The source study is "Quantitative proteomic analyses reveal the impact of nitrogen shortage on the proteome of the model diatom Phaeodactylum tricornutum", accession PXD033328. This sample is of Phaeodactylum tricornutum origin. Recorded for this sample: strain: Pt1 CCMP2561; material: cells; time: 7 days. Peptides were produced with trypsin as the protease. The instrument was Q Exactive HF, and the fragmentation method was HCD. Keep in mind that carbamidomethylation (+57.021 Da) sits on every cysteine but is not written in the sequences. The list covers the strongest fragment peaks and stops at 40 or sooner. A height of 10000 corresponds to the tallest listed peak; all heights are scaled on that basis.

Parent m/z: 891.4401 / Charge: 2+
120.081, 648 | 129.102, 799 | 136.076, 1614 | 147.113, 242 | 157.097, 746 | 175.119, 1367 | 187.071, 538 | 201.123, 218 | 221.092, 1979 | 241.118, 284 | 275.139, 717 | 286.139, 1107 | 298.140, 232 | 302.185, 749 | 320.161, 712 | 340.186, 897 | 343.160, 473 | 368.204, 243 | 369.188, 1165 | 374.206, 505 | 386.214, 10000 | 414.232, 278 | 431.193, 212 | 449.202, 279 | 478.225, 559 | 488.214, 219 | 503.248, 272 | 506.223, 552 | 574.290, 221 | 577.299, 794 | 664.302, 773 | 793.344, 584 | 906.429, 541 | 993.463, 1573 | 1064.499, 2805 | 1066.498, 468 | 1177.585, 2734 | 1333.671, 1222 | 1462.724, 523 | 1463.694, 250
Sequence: YGVEGVIASIEYDPNR, firm, 99%
Modified residues: none
Calculated mass: 1780.8632 Da
Precursor error: +1.4 ppm
Intensity explained: 82%
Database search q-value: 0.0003
From protein: Large ribosomal subunit protein uL2c (rpl2, A0T0I1)
Stretches of unproven order: Y1-G2, Y12-D13, P14-N15
Identified fragments:
175.119  y1
386.214  y3
664.302  y5
793.344  y6
906.429  y7
993.463  y8
1064.499  y9
1177.585  y10
1333.671  y12
1462.724  y13
221.092  b2
320.161  b3
449.202  b4
506.223  b5
368.204  y3-H2O
369.188  y3-NH3
431.193  b4-H2O
488.214  b5-H2O
129.102  int(GV-CO)
157.097  int(GV)
187.071  int(EG)
201.123  int(SI)
286.139  int(GVE)
343.160  int(GVEG)
136.076  Y immonium